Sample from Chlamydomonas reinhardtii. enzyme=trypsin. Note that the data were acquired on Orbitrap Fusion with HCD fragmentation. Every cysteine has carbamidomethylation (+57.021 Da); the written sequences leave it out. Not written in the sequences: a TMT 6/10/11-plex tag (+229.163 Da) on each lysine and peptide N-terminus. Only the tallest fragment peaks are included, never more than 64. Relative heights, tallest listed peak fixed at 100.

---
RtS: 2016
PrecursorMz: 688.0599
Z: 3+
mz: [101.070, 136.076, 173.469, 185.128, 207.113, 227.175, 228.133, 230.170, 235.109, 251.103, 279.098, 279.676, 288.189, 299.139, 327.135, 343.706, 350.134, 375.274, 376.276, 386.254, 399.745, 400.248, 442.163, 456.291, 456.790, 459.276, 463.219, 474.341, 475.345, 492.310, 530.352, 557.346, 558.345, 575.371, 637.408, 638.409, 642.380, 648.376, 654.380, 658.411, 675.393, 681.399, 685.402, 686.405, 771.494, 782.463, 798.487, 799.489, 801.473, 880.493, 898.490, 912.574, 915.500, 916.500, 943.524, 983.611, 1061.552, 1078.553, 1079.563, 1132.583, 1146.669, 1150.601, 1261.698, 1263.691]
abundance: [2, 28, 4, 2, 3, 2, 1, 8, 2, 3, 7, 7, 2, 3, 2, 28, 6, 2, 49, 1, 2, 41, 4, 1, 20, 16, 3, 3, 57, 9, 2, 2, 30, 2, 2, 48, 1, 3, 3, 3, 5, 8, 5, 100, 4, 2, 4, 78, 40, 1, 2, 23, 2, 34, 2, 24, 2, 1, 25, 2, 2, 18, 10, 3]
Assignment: GTAVQLLAYDYYVK
Confidence: secure, 99%
Molecular formula: C92[13C]8H154N18[15N]2O26; Theoretical neutral mass: 2061.1552 Da; Error: +1.3 ppm; Share of listed intensity explained: 80%; Bonds covered: 11 of 13; Observed mass: 2061.158 Da; Order not shown by the fragments: G1-A3
Explained peaks: Q immonium at 101.07, Y immonium at 136.08, int(LA) at 185.13, int(AY-CO) at 207.11, int(LL) at 227.18, int(VQ) at 228.13, whole tag at 230.17, int(AY) at 235.11, int(YD-CO) at 251.10, int(YD) at 279.10, int(YY-CO) at 299.14, int(YY) at 327.14, int(AYD) at 350.13, y1 at 376.28, int(YDY) at 442.16, b3 at 459.28, int(LAYD) at 463.22, y2 at 475.35, a4 at 530.35, b4 at 558.35, y3 at 638.41, a5 at 658.41, b5 at 686.41, a6 at 771.49, b6-NH3 at 782.46, b6 at 799.49, y4 at 801.47, y5-H2O at 898.49, b7 at 912.57, y5 at 916.50, b8 at 983.61, y6-H2O at 1061.55, y6 at 1079.56, y7-H2O at 1132.58, b9 at 1146.67, y7 at 1150.60, b10 at 1261.70, y8 at 1263.69